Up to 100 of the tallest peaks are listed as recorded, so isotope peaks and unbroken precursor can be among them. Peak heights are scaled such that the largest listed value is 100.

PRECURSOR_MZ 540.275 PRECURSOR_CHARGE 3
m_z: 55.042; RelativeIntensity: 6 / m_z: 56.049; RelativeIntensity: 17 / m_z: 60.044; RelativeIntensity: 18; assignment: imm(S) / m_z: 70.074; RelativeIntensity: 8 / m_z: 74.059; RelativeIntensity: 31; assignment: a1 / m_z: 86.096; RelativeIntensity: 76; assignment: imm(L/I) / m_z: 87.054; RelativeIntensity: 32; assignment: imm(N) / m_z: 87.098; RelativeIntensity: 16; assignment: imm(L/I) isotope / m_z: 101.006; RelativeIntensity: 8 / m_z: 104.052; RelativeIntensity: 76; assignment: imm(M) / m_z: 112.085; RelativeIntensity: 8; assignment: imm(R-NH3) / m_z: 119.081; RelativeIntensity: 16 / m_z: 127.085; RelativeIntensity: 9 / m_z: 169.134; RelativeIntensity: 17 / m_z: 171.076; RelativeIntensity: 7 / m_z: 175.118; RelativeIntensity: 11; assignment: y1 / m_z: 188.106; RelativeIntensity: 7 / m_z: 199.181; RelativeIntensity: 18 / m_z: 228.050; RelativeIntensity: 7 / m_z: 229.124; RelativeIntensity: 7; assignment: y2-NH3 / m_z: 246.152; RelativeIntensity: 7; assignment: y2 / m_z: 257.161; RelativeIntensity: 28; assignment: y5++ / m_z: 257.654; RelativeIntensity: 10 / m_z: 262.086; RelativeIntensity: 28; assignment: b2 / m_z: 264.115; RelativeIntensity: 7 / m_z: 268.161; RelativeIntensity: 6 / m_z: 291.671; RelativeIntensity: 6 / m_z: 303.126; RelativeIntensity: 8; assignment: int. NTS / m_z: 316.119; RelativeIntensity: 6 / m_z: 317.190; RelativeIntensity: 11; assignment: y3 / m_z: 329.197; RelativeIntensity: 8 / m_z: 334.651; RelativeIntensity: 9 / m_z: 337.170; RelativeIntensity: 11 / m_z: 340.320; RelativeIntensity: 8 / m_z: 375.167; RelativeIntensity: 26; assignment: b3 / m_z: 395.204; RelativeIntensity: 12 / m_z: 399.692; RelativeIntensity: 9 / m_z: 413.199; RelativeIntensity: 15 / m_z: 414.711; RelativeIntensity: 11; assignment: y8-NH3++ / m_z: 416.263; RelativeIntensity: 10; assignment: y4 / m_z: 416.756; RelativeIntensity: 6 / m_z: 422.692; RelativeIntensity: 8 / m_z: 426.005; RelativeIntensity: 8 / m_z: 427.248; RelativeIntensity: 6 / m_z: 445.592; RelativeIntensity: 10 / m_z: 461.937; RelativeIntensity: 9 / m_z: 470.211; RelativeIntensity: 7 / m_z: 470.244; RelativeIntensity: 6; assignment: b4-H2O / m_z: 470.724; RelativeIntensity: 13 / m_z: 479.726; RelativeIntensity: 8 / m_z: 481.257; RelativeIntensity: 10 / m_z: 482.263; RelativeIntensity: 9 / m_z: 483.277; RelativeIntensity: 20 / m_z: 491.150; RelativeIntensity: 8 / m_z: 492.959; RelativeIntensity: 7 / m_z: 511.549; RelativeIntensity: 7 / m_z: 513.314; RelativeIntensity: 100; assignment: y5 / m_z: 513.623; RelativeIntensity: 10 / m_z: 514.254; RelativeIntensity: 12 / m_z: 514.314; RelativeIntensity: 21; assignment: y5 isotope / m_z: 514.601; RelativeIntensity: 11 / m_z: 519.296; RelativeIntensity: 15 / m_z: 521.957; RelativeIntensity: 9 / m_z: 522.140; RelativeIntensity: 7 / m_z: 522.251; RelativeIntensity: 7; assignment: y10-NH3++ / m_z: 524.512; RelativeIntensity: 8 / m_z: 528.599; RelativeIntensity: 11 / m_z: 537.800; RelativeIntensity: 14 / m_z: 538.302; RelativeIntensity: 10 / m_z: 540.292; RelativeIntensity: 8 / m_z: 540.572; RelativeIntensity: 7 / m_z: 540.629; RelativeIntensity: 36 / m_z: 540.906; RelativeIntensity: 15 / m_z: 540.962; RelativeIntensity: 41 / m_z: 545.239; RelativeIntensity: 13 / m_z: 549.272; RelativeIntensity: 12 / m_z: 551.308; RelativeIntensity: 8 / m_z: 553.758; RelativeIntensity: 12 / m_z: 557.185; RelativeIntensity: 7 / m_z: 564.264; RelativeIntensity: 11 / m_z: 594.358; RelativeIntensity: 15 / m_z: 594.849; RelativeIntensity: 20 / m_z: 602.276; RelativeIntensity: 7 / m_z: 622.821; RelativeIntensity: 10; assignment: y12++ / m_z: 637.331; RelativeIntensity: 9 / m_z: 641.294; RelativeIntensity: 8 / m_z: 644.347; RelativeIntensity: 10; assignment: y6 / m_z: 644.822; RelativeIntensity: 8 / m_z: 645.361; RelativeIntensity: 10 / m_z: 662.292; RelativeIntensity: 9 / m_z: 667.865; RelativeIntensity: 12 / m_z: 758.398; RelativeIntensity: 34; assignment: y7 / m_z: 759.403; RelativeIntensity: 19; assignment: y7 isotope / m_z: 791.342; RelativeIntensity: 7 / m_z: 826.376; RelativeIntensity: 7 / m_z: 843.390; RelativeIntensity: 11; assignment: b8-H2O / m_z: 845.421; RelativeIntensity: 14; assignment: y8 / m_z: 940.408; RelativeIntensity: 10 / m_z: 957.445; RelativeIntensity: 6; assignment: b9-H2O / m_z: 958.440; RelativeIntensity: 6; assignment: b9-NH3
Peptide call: TC[+57.0215]LIANTSNMPVAAR, firm
Calculated mass: 1617.7967 Da | Source protein: A-type ATP synthase subunit A (atpA, I3R1D1) | Location: 295-309 | Neutral mass: 1617.803 Da

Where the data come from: Species sampled: Haloferax mediterranei ATCC 33500. Sample conditions: strain: R-4 (ATCC 33500); material: membrane fraction (detergent micelles); genotype: wild type; treatment: anaerobic with 50 mM nitrate (denitrifying); time: 6 days anaerobic incubation; medium: 20% salt water with 0.5% yeast extract; extract: Triton X-100 solubilised membrane proteins; method: reversed-phase peptide LC, positive ESI QTOF, Auto MS/MS. Digestion enzyme: trypsin. Ion dissociation was performed by CID.